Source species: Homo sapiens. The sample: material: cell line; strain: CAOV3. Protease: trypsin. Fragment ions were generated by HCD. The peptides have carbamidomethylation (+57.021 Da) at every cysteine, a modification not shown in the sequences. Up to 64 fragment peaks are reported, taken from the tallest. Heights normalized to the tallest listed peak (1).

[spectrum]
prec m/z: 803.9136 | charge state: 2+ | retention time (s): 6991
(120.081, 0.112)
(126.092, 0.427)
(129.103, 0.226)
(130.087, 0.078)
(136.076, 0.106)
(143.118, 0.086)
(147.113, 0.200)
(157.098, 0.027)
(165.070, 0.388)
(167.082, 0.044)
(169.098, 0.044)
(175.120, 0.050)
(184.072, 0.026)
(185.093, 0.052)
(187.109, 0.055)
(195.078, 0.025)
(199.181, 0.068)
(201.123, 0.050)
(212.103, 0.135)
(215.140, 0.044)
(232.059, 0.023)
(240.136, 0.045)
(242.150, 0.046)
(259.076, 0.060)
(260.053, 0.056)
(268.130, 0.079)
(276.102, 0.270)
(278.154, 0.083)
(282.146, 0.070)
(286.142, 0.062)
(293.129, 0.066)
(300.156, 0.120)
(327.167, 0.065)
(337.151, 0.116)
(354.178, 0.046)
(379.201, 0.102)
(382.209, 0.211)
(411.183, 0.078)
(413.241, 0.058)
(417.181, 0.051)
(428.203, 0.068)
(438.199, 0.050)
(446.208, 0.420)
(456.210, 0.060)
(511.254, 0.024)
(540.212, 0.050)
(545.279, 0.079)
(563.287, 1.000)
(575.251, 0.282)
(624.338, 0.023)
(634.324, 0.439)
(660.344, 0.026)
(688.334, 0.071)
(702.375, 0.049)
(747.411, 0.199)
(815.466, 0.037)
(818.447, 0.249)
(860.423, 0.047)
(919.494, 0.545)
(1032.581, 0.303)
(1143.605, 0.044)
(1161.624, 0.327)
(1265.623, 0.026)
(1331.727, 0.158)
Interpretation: M[Oxidation]QK[Acetyl]EITALAPSTMK (prob. 99%)
Mods: oxidation on M1 and acetylation on K3
Elemental formula: C68H119N17O23S2
Theoretical neutral mass: 1605.8106 Da
Precursor mass error: +1.3 ppm
Neutral mass: 1605.813 Da
Order not fixed by the main ion series: M1-Q2, P10-S11
Fragment annotation: 147.113 y1+, 278.154 y2+, 379.201 y3+, 563.287 y5+, 634.324 y6+, 747.411 y7+, 818.447 y8+, 919.494 y9+, 1032.581 y10+, 1161.624 y11+, 1331.727 y12+, 276.102 b2+, 446.208 b3+, 575.251 b4+, 688.334 b5+, 860.423 b7+, 129.103 y1-H2O+, 130.087 y1-NH3+, 545.279 y5-H2O+, 1143.605 y11-H2O+, 212.103 b2-CH4SO+, 259.076 b2-NH3+, 382.209 b3-CH4SO+, 511.254 b4-CH4SO+, 624.338 b5-CH4SO+, 660.344 a5+, 157.098 int PS-CO, 167.082 int PS-H2O, 169.098 int AP, 185.093 int PS, 215.140 int IT, 268.130 int PST-H2O, 282.146 int K[Acetyl]E-H2O, 286.142 int PST, 300.156 int K[Acetyl]E, 413.241 int K[Acetyl]EI, 417.181 int PSTM, 126.092 imm K(ac)-NH3, 143.118 imm K(ac)